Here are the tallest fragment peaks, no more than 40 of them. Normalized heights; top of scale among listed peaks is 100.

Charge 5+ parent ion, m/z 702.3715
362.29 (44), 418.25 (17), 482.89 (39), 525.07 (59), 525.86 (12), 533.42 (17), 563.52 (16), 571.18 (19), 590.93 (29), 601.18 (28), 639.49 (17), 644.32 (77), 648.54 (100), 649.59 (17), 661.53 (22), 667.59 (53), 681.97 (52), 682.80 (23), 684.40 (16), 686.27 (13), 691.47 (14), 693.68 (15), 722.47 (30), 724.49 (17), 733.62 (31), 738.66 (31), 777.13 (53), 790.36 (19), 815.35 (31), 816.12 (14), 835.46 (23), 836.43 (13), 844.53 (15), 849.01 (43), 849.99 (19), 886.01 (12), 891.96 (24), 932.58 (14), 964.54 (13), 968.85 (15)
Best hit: HRLDEALETDDIGLELDEPVRPAAEPTPRPR - good, 90%
Molecular formula: C150H243N45O52
Monoisotopic mass: 3506.7754 Da
Error: +13.0 ppm
Share of listed intensity explained: 65%
Cleavages seen: 12 of 30
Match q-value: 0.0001
Annotated peaks:
mz,ion
525.07,y4
844.53,y15++
563.52,y15+++
601.18,y16+++
644.32,y17+++
681.97,y18+++
738.66,y20+++
777.13,y21+++
815.35,y22+++
849.01,y23+++
722.47,b6
418.25,b7++
964.54,b8
482.89,b8++
533.42,b9++
590.93,b10++
648.54,b11++
733.62,b13++
968.85,b17++
891.96,y24+++ or y16-H2O++

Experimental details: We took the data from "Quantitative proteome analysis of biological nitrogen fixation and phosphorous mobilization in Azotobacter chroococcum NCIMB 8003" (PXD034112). Conditions of this sample: organism: Azotobacter chroococcum; strain: NCIMB 8003; material: cells. Digestion protease: trypsin. Instrument: Orbitrap Fusion (fragmentation by CID). Fragments were measured at unit resolution, so match them within 0.5 m/z.